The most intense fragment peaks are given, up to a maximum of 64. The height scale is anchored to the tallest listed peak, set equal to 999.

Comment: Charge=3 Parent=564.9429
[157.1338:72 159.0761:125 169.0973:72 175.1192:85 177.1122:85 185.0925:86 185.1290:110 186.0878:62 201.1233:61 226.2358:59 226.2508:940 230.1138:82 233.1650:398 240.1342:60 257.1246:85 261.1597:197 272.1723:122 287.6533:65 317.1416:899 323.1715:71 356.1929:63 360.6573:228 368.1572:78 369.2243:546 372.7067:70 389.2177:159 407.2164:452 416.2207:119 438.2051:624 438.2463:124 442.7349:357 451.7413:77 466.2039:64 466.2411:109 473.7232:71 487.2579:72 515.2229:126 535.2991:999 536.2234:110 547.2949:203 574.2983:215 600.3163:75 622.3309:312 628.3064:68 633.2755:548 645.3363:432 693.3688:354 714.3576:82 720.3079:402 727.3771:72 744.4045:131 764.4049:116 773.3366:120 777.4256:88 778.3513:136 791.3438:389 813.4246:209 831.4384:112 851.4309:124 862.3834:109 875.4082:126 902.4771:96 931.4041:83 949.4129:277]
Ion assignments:
y1 175.1192
y2 272.1723
y3 369.2243
y4 536.2234
y5 633.2755
y5^2+ 317.1416
y6 720.3079
y6^2+ 360.6573
y7 791.3438
y8 862.3834
y9 949.4129
b2 261.1597
b3 389.2177
b5 574.2983
b6 645.3363
b7 744.4045
b8 831.4384
b9 902.4771
y4-H3PO4 438.2463
y5-H3PO4 535.2991
y6-H3PO4 622.3309
y7-H3PO4 693.3688
y7-H2O 773.3366
y8-H3PO4 764.4049
y9-H3PO4 851.4309
y9-H2O 931.4041
y9-H2O^2+ 466.2039
b6-NH3 628.3064
b7-NH3 727.3771
b8-H2O 813.4246
a2 233.1650
internal-SA 159.0761
internal-SP 185.0925
internal-NA 186.0878
internal-SAA 230.1138
internal-NAA 257.1246
internal-LQN 356.1929
Possible peptides:
#1 FLQNAAVSAASPS[Phospho]PPR 0.99
Chemical formula: C71H114N21O25P; Intensity explained: 66%; Precursor neutral mass: 1691.807 Da

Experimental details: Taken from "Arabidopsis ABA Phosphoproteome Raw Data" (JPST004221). Sample origin: Arabidopsis thaliana. Proteins were digested with trypsin. Precursors were fragmented using HCD; instrument: Q Exactive.